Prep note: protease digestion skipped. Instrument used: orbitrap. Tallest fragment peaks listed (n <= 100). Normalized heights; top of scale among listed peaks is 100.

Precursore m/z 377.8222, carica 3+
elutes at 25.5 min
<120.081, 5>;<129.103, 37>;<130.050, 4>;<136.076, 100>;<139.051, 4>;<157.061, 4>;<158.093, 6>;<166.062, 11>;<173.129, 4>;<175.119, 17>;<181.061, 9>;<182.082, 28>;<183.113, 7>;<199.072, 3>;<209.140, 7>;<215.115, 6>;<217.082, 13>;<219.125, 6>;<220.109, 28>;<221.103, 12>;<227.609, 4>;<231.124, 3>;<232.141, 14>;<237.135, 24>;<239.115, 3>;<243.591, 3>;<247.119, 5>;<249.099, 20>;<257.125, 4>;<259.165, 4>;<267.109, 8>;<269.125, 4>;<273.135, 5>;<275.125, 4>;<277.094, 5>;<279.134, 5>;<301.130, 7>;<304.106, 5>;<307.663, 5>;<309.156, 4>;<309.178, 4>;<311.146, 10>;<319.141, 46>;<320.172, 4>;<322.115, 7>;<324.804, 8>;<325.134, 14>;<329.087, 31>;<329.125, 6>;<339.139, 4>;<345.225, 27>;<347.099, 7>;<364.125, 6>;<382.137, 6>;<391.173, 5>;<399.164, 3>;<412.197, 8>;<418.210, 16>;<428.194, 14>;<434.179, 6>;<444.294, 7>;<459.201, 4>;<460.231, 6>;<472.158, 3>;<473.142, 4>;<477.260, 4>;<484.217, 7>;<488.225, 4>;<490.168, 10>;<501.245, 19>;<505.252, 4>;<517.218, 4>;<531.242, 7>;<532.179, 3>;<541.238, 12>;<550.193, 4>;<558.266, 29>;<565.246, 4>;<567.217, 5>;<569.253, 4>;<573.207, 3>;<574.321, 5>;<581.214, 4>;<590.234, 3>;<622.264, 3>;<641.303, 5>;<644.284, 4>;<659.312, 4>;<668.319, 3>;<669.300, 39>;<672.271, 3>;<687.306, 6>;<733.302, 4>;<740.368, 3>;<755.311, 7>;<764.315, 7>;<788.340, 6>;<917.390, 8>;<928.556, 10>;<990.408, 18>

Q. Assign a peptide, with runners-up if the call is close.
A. DEHQGM(ox)VHY
How sure: 99%

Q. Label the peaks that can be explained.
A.
136.076 → Y immonium
182.082 → y1
217.082 → a2
301.130 → y2-H2O
319.141 → y2
364.125 → b3-H2O
382.137 → b3
418.210 → y3
501.245 → y4-CH4SO
550.193 → b5-NH3
558.266 → y5-CH4SO
565.246 → y4
567.217 → b5
622.264 → y5
733.302 → y6-NH3

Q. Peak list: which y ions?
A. y1, y2, y3, y4 and y5.

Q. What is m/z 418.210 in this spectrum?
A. The peak at m/z 418.210 is the ion y3, which here means the last 3 residues (VHY), charge 1+.